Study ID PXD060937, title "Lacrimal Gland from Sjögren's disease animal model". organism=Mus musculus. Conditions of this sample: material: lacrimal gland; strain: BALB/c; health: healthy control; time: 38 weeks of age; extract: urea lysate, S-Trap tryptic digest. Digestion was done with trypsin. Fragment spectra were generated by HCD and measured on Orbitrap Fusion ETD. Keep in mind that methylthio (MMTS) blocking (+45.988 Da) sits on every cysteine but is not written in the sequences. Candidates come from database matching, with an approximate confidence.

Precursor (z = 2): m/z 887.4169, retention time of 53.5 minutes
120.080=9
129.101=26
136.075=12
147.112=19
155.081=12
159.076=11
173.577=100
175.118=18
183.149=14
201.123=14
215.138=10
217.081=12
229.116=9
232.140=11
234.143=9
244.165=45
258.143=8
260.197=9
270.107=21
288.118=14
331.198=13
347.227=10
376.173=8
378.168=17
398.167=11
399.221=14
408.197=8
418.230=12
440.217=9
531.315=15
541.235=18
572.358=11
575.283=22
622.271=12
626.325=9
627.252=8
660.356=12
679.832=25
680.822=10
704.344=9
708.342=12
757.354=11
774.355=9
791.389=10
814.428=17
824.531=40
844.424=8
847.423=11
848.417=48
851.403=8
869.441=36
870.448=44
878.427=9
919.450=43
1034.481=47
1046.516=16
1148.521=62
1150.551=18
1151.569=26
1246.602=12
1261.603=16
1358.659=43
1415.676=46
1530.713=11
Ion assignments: y1 +K at 147.112, y2 +P at 244.165, y3 +S at 331.198, y4 +S at 418.230, y5 +L at 531.315, y6 +E at 660.356, y7 +M at 791.389, y8 +G at 848.417, y9 +A at 919.450, y10 +D at 1034.481, y11 +N at 1148.521, y12 +L at 1261.603, y13 +P at 1358.659, y13^2 at 679.832, y14 +G at 1415.676, y14^2 at 708.342, b2 +AS at 159.076, b3 +E at 288.118, y1-H2O at 129.101, b3-H2O at 270.107, b5-H2O at 398.167, int(GP) at 155.081, int(LS) at 201.123, int(SE) at 217.081
Likeliest peptide: ASEAGPLNDAGMELSSPK
Confidence: 0.99
PTMs: none; Theoretical neutral mass: 1772.8251 Da; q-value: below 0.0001; Source protein: Golgb1 protein (Golgb1, B2RWW2); Protein positions: 649-666; Protein's organism: Mus musculus; Order not fixed by the main ion series: A1-S2